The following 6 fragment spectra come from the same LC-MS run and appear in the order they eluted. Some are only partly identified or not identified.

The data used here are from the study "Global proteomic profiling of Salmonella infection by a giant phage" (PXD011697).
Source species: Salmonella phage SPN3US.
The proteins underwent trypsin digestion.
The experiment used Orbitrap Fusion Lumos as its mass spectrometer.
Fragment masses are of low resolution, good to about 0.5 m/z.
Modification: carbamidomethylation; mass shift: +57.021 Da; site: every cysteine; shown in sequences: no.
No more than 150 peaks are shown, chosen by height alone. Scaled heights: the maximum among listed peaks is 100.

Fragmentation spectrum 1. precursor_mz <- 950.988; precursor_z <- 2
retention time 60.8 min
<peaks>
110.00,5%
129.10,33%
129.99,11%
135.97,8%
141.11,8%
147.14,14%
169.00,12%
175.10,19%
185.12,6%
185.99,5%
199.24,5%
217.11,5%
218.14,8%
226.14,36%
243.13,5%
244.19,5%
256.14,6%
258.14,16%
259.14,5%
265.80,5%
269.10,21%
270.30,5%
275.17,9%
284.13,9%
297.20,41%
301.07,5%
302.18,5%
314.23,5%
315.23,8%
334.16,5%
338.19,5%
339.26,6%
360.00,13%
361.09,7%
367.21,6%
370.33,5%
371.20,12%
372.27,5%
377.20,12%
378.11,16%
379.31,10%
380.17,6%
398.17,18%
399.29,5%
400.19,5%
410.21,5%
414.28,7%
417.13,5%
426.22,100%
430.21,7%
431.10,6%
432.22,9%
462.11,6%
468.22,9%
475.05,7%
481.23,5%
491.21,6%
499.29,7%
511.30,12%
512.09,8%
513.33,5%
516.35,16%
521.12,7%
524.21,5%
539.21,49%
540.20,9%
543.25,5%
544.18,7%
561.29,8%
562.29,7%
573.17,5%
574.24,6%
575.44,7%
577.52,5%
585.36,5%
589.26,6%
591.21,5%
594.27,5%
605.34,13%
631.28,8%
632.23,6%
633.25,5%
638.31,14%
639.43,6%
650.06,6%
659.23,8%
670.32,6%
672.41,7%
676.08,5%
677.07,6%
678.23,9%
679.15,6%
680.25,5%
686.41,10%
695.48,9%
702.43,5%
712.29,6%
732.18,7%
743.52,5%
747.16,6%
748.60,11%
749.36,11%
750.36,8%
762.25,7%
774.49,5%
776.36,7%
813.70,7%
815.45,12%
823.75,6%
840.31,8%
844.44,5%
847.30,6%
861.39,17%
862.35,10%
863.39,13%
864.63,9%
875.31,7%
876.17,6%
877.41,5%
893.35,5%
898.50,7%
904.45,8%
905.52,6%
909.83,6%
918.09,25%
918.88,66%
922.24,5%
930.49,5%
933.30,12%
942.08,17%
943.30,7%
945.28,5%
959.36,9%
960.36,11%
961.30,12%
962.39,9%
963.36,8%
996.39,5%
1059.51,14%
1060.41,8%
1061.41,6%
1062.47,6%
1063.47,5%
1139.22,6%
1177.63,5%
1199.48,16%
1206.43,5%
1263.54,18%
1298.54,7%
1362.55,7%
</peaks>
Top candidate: (+26.02)-AAGAELVGM(+15.99)EDLADQIKK (probable, 90%)
Calculated monoisotopic mass: 1899.9612 Da; Bond coverage: 15 of 17
Identified fragments:
  129.10 y1-H2O
  141.11 a2
  147.14 y1
  169.00 b2
  226.14 b3
  258.14 y2-NH3
  269.10 a4
  275.17 y2
  297.20 b4
  371.20 y3-NH3
  398.17 a5
  426.22 b5
  499.29 y4-NH3
  511.30 a6
  516.35 y4
  539.21 b6
  540.20 b6 isotope
  631.28 y5
  638.31 b7
  639.43 b7 isotope
  695.48 b8
  702.43 y6
  815.45 y7
  930.49 y8
  942.08 p-H2O(2+)
  1059.51 y9
  1060.41 y9 isotope
  1199.48 b12
  1263.54 y11

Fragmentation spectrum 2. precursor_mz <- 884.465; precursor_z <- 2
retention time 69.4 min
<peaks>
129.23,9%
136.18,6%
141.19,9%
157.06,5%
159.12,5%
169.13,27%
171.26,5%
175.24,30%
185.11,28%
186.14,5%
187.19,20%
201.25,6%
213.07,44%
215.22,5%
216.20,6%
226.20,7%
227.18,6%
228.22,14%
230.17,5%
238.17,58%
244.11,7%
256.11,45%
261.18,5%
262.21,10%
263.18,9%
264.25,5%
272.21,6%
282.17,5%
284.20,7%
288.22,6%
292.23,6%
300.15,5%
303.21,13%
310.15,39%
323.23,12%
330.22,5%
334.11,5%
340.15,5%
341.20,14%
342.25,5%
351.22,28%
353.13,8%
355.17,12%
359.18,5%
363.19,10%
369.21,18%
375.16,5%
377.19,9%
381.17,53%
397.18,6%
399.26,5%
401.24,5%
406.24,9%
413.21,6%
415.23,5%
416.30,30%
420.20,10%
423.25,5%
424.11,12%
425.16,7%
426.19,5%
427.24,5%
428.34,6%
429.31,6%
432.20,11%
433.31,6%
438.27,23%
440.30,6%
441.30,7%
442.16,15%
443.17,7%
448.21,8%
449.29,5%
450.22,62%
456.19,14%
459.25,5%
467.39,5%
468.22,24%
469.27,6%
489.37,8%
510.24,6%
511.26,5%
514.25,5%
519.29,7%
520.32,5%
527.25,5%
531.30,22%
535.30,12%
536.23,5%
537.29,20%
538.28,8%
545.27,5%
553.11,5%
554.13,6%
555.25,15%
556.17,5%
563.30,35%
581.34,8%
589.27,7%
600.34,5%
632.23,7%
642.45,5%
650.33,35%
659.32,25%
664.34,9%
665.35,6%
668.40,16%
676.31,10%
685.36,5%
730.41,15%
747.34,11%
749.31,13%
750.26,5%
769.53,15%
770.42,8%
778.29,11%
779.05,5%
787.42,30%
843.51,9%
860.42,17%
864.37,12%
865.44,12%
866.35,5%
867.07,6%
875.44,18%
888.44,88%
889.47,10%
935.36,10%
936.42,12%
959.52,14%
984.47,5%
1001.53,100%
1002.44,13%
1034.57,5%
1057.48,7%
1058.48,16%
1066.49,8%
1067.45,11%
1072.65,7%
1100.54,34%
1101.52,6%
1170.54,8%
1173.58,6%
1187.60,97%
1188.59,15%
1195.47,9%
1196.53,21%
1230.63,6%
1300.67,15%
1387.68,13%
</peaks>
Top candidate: (+26.02)-DAPASISVITQQDLQR (probable, 90%)
Calculated monoisotopic mass: 1766.9163 Da; Bond coverage: 14 of 15
Identified fragments:
  157.06 y1-H2O
  175.24 y1
  185.11 a2
  213.07 b2
  282.17 a3
  303.21 y2
  310.15 b3
  353.13 a4
  363.19 b4-H2O
  381.17 b4
  399.26 y3-NH3
  416.30 y3
  440.30 a5
  450.22 b5-H2O
  468.22 b5
  469.27 b5 isotope
  514.25 y4-NH3
  531.30 y4
  563.30 b6-H2O
  581.34 b6
  650.33 b7-H2O
  659.32 y5
  668.40 b7
  749.31 b8-H2O
  750.26 b8-H2O isotope
  787.42 y6
  875.44 p-H2O(2+)
  888.44 y7
  889.47 y7 isotope
  984.47 y8-NH3
  1001.53 y8
  1002.44 y8 isotope
  1100.54 y9
  1101.52 y9 isotope
  1187.60 y10
  1188.59 y10 isotope
  1300.67 y11
  1387.68 y12

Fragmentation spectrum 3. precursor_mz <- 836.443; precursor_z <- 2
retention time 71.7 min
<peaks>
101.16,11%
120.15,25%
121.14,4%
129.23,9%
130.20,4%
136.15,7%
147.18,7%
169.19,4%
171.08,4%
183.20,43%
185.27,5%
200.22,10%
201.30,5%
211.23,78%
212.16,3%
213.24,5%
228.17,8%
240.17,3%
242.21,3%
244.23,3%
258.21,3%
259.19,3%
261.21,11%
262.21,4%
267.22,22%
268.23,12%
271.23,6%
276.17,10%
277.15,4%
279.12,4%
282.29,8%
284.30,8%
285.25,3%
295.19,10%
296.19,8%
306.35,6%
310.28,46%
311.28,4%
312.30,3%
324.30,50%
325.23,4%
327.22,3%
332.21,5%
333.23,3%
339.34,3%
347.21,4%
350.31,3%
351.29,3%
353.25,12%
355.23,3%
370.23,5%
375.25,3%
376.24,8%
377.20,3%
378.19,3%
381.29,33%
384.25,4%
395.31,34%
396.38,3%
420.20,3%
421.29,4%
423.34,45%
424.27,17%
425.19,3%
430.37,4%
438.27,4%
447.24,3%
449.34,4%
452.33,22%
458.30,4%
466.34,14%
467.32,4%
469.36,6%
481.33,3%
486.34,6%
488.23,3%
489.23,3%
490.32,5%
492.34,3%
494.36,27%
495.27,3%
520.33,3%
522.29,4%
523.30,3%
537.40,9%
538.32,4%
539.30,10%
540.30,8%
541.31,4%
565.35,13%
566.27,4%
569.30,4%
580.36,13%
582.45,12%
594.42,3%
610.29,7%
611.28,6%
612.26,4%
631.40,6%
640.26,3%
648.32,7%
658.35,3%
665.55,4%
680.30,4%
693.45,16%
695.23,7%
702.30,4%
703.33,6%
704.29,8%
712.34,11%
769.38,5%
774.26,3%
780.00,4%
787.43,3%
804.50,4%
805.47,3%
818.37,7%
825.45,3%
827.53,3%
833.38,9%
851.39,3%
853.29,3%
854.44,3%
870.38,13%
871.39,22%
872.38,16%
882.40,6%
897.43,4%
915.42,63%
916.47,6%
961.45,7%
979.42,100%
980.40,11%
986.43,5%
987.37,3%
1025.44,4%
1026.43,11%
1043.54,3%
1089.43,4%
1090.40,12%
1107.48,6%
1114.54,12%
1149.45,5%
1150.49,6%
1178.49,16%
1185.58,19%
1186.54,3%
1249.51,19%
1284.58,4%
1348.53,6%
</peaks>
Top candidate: LPLVAAQPGIW(+31.99)M(+15.99)AEK (probable, 90%)
Calculated monoisotopic mass: 1670.8702 Da; Bond coverage: 12 of 14
Identified fragments:
  129.23 y1-H2O
  147.18 y1
  183.20 a2
  211.23 b2
  258.21 y2-H2O
  276.17 y2
  324.30 b3
  347.21 y3
  395.31 a4
  423.34 b4
  424.27 b4 isotope
  466.34 a5
  494.36 b5 or y4
  537.40 a6
  565.35 b6
  566.27 b6 isotope
  693.45 b7
  712.34 y5
  825.45 y6
  882.40 y7
  961.45 y8-H2O
  979.42 y8
  980.40 y8 isotope
  1107.48 y9
  1178.49 y10
  1249.51 y11

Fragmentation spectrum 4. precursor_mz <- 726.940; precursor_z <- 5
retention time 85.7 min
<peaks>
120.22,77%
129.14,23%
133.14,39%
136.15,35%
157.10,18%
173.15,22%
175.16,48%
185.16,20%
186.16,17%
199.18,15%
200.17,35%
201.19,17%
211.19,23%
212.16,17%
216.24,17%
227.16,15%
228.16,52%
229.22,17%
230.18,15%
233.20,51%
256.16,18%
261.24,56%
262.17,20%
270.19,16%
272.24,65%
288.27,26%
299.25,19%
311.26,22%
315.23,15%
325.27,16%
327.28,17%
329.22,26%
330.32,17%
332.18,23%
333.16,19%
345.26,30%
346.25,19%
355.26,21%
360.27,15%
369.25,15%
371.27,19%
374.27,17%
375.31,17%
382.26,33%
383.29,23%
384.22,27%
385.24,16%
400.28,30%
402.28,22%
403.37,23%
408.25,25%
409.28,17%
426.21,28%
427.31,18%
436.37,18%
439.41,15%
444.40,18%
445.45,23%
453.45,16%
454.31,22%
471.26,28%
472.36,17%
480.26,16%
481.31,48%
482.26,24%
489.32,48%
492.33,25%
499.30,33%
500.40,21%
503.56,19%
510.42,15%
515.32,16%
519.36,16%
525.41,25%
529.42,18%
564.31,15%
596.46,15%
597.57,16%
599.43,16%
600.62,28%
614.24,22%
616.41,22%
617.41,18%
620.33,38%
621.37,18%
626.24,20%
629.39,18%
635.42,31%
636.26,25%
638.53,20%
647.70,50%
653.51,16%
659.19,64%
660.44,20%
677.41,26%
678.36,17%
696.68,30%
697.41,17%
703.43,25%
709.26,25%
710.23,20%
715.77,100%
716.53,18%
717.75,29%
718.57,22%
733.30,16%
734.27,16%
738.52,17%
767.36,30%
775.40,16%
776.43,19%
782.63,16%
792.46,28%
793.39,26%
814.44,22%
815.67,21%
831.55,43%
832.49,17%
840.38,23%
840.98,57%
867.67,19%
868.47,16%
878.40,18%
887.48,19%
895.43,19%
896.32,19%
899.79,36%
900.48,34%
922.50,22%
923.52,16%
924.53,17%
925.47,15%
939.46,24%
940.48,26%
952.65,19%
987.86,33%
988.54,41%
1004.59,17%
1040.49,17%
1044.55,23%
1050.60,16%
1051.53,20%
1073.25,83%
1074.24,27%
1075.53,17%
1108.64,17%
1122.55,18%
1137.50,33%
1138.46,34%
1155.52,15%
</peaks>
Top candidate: VRDEFETFFHRPQTLALGVCN(+0.98)GCQM(+15.99)MSNLR (favoured, 80%); alternatively VRDEFETFFHRPQTLALGVCNGCQ(+0.98)M(+15.99)MSNLR (outside chance, 5%)
Identified fragments (first sequence):
  120.22 immonium F
  175.16 y1
  228.16 a2
  256.16 b2
  288.27 y2
  371.27 b3
  402.28 y3
  489.32 y4
  620.33 y5
  621.37 y5 isotope
  635.42 b15(3+)
  659.19 b16(3+)
  767.36 y6
  776.43 b6
  895.43 y7
  952.65 b15(2+) or y24(3+)
  987.86 b16(2+)
  1044.55 b17(2+) or y26(3+)
  1073.25 b18(2+)

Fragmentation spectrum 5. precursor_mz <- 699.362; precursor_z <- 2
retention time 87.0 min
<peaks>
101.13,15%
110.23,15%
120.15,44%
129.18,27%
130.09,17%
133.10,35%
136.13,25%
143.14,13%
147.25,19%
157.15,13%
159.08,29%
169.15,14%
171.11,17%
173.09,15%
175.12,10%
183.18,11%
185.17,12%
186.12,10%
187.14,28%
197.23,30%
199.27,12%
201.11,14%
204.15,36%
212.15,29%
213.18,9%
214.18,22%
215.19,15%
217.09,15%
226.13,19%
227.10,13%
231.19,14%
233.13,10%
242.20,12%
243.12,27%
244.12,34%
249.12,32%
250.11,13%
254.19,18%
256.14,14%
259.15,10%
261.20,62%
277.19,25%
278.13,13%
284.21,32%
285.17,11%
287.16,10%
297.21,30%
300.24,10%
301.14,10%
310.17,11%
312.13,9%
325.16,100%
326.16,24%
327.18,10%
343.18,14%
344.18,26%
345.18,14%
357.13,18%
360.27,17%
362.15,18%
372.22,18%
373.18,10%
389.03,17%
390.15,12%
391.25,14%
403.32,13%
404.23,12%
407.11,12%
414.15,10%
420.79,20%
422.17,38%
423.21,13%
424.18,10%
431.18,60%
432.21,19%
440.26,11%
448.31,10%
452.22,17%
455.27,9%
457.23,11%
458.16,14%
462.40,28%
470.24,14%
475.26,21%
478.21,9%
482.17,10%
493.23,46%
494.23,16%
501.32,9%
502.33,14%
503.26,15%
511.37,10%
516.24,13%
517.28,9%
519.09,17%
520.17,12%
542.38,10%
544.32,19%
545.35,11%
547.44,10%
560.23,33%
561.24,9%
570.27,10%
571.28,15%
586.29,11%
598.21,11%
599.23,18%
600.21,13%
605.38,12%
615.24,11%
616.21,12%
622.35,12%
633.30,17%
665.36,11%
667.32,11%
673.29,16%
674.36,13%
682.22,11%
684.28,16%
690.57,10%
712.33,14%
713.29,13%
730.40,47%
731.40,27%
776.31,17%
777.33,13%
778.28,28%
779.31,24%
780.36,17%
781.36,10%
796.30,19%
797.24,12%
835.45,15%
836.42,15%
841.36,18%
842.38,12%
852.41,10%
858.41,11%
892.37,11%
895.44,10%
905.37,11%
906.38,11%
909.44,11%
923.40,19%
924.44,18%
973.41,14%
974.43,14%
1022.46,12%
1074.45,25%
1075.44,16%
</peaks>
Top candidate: (+26.02)-IGQPAPWFLGTAN (probable, 90%)
Calculated monoisotopic mass: 1396.7139 Da; Bond coverage: 9 of 12; Protein match: Putative virion structural protein 10 (SPN3US_0084, G5DEH7); Location: 283-295
Identified fragments:
  120.15 immonium F
  133.10 y1
  159.08 immonium W
  169.15 a2
  197.23 b2
  204.15 y2
  297.21 a3
  325.16 b3
  362.15 y4
  422.17 b4
  423.21 b4 isotope
  475.26 y5 or b5-H2O
  493.23 b5
  494.23 b5 isotope
  622.35 y6
  690.57 p-H2O(2+)
  776.31 b7
  905.37 y8
  923.40 b8

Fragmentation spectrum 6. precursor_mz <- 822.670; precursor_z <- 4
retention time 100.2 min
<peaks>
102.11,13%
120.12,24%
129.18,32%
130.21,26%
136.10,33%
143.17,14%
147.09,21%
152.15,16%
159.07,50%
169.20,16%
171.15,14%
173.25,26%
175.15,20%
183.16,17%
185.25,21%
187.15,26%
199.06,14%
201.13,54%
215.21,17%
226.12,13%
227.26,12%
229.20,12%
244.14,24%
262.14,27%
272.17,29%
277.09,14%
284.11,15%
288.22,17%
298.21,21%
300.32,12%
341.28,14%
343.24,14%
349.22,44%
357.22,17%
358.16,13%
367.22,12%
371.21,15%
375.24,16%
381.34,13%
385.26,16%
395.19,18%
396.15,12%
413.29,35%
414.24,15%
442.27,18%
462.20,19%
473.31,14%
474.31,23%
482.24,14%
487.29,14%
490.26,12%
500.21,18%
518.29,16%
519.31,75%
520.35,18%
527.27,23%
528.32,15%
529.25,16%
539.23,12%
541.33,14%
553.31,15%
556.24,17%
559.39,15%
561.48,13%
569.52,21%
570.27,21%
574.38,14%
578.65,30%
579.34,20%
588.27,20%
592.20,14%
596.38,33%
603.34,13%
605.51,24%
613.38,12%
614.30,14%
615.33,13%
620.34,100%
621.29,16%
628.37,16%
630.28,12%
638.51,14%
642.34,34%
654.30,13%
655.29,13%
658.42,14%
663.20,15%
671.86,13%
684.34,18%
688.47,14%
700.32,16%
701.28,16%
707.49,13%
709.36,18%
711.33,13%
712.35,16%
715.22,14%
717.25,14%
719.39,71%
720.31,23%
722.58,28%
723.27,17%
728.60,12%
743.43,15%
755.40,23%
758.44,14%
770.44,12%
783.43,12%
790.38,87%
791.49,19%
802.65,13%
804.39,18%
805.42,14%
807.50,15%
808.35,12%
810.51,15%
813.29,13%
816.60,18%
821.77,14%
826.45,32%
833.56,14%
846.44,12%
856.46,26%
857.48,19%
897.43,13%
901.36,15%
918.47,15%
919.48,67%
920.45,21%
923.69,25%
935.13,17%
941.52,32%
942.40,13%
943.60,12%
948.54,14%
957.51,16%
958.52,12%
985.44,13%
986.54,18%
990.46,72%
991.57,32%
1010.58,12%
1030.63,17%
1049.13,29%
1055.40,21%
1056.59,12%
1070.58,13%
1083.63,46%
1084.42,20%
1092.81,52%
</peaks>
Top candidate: KDLGLDLADNTADVDKPLSDSLAEAVTGLSDK with an M+1 precursor (secure, 99%)
Calculated monoisotopic mass: 3285.6464 Da; Bond coverage: 21 of 31; Protein match: Uncharacterized protein (SPN3US_0169, G5DER2); Location: 463-494
Identified fragments:
  129.18 y1-H2O
  147.09 y1
  226.12 b2-H2O
  244.14 b2
  262.14 y2
  349.22 y3
  357.22 b3
  462.20 y4
  519.31 y5
  520.35 y5 isotope
  527.27 b5
  578.65 b11(2+)
  603.34 y6-NH3
  620.34 y6
  621.29 y6 isotope
  642.34 b6
  719.39 y7
  720.31 y7 isotope
  755.40 b7
  790.38 y8
  791.49 y8 isotope
  826.45 b8
  919.48 y9
  920.45 y9 isotope
  923.69 y18(2+) or b27(3+)
  941.52 b9
  942.40 b9 isotope
  990.46 y10
  1030.63 y20(2+)
  1049.13 b20(2+)
  1083.63 b21-H2O(2+)
  1092.81 b21(2+)